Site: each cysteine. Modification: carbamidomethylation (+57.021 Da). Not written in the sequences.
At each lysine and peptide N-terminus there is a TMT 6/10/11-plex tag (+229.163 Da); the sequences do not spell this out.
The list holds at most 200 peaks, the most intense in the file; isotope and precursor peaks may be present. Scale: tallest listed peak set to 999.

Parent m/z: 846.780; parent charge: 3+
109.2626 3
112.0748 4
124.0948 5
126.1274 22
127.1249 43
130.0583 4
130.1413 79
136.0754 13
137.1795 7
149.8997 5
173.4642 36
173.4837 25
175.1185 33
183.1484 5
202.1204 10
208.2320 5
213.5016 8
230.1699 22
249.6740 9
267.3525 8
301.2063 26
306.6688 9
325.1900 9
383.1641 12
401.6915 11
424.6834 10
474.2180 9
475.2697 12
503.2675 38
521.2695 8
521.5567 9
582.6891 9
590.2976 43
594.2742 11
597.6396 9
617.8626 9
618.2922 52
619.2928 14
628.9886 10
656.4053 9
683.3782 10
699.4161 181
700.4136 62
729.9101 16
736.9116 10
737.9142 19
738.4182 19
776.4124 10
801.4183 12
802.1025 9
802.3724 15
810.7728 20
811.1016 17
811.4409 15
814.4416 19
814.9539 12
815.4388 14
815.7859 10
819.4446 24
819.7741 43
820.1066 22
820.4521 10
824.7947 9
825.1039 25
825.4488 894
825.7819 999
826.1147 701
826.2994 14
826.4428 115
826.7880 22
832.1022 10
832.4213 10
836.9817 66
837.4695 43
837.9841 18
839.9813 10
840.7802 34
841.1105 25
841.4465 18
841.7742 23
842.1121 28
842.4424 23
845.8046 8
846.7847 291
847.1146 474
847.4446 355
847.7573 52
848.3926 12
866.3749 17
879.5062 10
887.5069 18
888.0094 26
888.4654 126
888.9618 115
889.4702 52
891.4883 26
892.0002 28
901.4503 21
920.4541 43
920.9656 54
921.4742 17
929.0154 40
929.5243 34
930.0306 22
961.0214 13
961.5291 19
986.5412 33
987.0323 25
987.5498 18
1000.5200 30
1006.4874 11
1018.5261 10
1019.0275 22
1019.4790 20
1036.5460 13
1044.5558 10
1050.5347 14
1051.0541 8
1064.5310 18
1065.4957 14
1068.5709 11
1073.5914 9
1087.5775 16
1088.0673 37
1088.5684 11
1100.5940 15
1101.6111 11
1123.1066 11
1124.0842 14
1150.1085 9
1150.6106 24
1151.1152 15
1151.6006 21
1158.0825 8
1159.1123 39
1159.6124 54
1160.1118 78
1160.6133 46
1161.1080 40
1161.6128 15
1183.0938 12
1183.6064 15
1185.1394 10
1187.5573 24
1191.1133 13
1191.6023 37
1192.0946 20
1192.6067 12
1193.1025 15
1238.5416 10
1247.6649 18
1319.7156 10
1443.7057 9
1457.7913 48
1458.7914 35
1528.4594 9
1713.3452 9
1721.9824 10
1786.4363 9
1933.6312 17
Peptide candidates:
  ASDDM(+15.99)TVVPLFFRDPVQISR - near certain, 99%
Modified residues: oxidation on M5
Chemical formula: C110[13C]4H181N28[15N]O34S
Calculated monoisotopic mass: 2537.3151 Da
From protein: Uncharacterized protein (CHLRE_02g077850v5, A0A2K3E0A7)
Residues: 634-653
Protein's organism: Chlamydomonas reinhardtii
Ion assignments:
* 126.1274 = tag reporter
* 127.1249 = tag reporter
* 130.1413 = tag reporter
* 175.1185 = y1
* 230.1699 = whole tag
* 301.2063 = b1
* 325.1900 = PVQ internal
* 475.2697 = a3
* 503.2675 = b3
* 590.2976 = a4
* 618.2922 = b4
* 619.2928 = b4 13C
* 699.4161 = y6
* 700.4136 = y6 13C
* 737.9142 = y12²⁺
* 738.4182 = y12²⁺ 13C
* 776.4124 = PLFFRD internal
* 814.4416 = y7
* 815.4388 = y7 13C
* 825.4488 = prec-CH4SO³⁺
* 825.7819 = prec-CH4SO³⁺ 13C
* 826.1147 = prec-CH4SO³⁺ 13C2
* 826.4428 = prec-CH4SO³⁺ 13C3
* 836.9817 = y14²⁺
* 840.7802 = prec-H2O³⁺
* 841.1105 = prec-H2O³⁺ 13C
* 841.4465 = prec-H2O³⁺ 13C2
* 841.7742 = prec-H2O³⁺ 13C3
* 846.7847 = prec³⁺
* 847.1146 = prec³⁺ 13C
* 847.4446 = prec³⁺ 13C2
* 866.3749 = b6
* 887.5069 = y15²⁺
* 888.0094 = y15²⁺ 13C
* 901.4503 = b7-CH4SO
* 920.4541 = b14²⁺
* 961.0214 = y16²⁺
* 961.5291 = y16²⁺ 13C
* 1000.5200 = b8-CH4SO
* 1018.5261 = b16²⁺
* 1019.0275 = b16²⁺ 13C
* 1100.5940 = y9-NH3
* 1247.6649 = y10-NH3
* 1457.7913 = y12-NH3
* 1458.7914 = y12-NH3 13C

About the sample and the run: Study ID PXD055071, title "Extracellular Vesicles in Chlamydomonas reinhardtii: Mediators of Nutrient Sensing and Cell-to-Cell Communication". organism=Chlamydomonas reinhardtii. Recorded for this sample: material: extracellular vesicles from culture medium. The protease here was trypsin. Mass spectrometer: Orbitrap Fusion. Fragmentation method: HCD.